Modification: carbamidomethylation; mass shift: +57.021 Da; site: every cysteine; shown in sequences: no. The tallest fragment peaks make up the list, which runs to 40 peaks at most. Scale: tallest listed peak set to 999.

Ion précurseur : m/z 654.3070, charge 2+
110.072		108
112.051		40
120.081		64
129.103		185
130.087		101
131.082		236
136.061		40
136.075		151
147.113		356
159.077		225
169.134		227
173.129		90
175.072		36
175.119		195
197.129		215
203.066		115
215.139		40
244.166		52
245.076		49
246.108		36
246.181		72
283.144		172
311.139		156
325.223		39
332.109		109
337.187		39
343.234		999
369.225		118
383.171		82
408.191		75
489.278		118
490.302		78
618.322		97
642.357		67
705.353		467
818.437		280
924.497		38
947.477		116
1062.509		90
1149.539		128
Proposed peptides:
1. SASDELSESQVR (prob. 99%)
Mods: none
Chemical formula: C51H86N16O24
Precursor mass error: -0.5 ppm
Bond coverage: 8 of 11
Order taken from the database: S1-A2, S9-V11
Peak assignments:
ion	m/z
y1	175.119
y4	489.278
y5	618.322
y6	705.353
y7	818.437
y8	947.477
y9	1062.509
y10	1149.539
b2	159.077
b3	246.108
a2	131.082
internal SDE	332.109

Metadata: Organisms in this study: Spodoptera frugiperda and Trichoplusia ni. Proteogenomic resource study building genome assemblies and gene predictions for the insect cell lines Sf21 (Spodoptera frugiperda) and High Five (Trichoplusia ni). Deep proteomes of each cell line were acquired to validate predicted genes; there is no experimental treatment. Experimental condition: strain: Sf21; material: cells; extract: tryptic peptides, high pH reversed-phase prefractionated; method: MaxQuant Andromeda peak list, HCD FTMS. The proteins were cleaved with trypsin. Fragments with a clear isotope pattern were recalculated as singly charged ions.